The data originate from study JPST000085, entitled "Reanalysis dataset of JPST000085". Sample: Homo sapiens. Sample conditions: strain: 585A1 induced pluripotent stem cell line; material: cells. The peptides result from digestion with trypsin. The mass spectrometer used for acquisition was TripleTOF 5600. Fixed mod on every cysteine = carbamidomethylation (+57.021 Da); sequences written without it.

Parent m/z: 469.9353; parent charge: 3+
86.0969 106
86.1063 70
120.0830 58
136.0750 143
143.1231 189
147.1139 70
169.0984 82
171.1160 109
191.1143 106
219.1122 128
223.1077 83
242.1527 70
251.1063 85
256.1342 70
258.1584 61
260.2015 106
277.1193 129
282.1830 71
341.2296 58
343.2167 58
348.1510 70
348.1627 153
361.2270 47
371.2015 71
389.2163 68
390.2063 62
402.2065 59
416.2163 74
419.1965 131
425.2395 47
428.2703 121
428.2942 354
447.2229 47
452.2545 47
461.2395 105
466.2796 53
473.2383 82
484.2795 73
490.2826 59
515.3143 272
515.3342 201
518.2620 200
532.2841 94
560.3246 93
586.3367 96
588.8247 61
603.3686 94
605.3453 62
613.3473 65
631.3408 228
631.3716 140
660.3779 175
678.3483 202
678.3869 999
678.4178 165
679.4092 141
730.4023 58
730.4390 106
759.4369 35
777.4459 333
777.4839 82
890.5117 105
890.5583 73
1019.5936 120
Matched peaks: 147.1139 is y1 | 260.2015 is y2 | 428.2942 is y4 | 515.3143 is y5 | 258.1584 is y5 2+ | 678.3869 is y6 | 777.4459 is y7 | 1019.5936 is y9 | 171.1160 is b2 | 242.1527 is b3 | 389.2163 is b4 | 518.2620 is b5 | 631.3408 is b6 | 730.4023 is b7 | 660.3779 is y6-H2O | 759.4369 is y7-H2O | 371.2015 is b4-H2O | 361.2270 is a4 | 169.0984 is int. PA | 219.1122 is int. AF | 223.1077 is int. YS-CO | 251.1063 is int. YS | 277.1193 is int. FE | 282.1830 is int. PAI | 390.2063 is int. FEL | 419.1965 is int. YSPA | 447.2229 is int. VYSP | 461.2395 is int. LAFE | 86.0969 is imm(L/I) | 120.0830 is imm(F) | 136.0750 is imm(Y)
Peptide call: GLAFELVYSPAIK
How sure: very strong, 99%
Intensity explained: 59%
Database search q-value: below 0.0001
Source protein: Ribonuclease P protein subunit p30 (RPP30, P78346)
Location: 149-161
Taxon: Homo sapiens
Precursor neutral mass: 1406.784 Da
Stretches of unproven order: G1-L2, P10-A11